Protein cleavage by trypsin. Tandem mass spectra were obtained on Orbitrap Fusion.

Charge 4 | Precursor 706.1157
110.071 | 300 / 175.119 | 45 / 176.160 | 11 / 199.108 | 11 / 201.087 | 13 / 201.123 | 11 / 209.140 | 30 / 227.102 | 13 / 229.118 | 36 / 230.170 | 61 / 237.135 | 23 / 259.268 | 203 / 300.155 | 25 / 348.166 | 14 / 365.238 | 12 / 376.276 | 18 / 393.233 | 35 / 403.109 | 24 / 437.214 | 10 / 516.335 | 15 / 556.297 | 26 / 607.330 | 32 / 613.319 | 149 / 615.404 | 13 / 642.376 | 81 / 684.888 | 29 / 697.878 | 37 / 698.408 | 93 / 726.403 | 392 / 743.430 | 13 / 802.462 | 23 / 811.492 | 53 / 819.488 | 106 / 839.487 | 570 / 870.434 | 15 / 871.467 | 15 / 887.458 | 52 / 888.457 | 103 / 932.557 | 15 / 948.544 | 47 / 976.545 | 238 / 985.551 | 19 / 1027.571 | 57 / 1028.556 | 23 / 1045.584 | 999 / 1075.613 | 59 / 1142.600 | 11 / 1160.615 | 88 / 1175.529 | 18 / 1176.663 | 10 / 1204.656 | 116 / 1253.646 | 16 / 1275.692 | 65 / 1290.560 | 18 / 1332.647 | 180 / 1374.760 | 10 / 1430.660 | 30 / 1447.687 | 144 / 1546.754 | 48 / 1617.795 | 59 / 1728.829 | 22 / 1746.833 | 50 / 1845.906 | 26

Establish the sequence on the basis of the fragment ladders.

The precursor, m/z 706.1157 with charge state 4+, has neutral mass 2820.434 Da.

In the y series, reading runs from the C-terminus and begins at water plus a proton (19.018):
y1 175.119: +156.101 = R
y ion 819.488: +644.369 = a gap, left open
y ion 1045.584: +226.096 = a gap that may be E + P (this step gives no order)
y ion 1160.615: +115.031 = D
y ion 1332.647: +172.032 = a gap that may be D + G (this step gives no order)
y ion 1447.687: +115.040 = a mass that would fit D
y ion 1546.754: +99.067 = V
y ion 1617.795: +71.041 = A
y ion 1746.833: +129.038 = E
y ion 1845.906: +99.073 = V
Delta (MH+ - last y): 975.53 = a gap, left open

b-ion ladder, read starting at the N-terminus, from a single proton (1.007):
b1 393.233: +392.226 = Y with the terminal +229.16
b2 556.297: +163.064 = Y
b3 613.319: +57.022 = G
b4 726.403: +113.084 = L/I
b5 839.487: +113.084 = L/I
b6 976.545: +137.058 = H
b7 1075.613: +99.068 = V
b8 1204.656: +129.043 = E
b9 1275.692: +71.036 = A
b10 1374.760: +99.068 = V

Combined: (+229.16)-YYGLLHVEAV[115.040][172.032]D[226.096][644.369]R. These steps give only the mass of each gap. Leu and Ile weigh the same, so both are written L.

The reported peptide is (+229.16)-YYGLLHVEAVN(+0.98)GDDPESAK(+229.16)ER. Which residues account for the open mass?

The gap of 115.040 is N(+0.98), calculated 115.027.
The gap of 172.032 is GD, calculated 172.048.
The gap of 226.096 is PE, calculated 226.095.
The gap of 644.369 is SAK(+229.16)E, calculated 644.370.
The whole peptide comes to 2820.434 Da, against 2820.434 measured.

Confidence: 0.98
Annotated peaks: y1 = 175.119, y5 = 819.488, y7 = 1045.584, y8 = 1160.615, y10 = 1332.647, y11 = 1447.687, y12 = 1546.754, y13 = 1617.795, y14 = 1746.833, y15 = 1845.906, b1 = 393.233, b2 = 556.297, b3 = 613.319, b4 = 726.403, b5 = 839.487, b6 = 976.545, b7 = 1075.613, b8 = 1204.656, b9 = 1275.692, b10 = 1374.760, y5-NH3 = 802.462, y7-H2O = 1027.571, y7-NH3 = 1028.556, y8-H2O = 1142.600, y11-NH3 = 1430.660, y14-H2O = 1728.829, a1 = 365.238, a4 = 698.408, a5 = 811.492, a6 = 948.544, a8 = 1176.663, PE-CO internal = 199.108, EA internal = 201.087, VE-CO internal = 201.123, HV-CO internal = 209.140, PE internal = 227.102, VE internal = 229.118, HV internal = 237.135, VEA internal = 300.155, N(+0.98)GDD internal = 403.109, HVEA internal = 437.214, SAK(+229.16) internal = 516.335, PESAK(+229.16)E internal = 871.467, H immonium = 110.071, cleaved tag = 230.170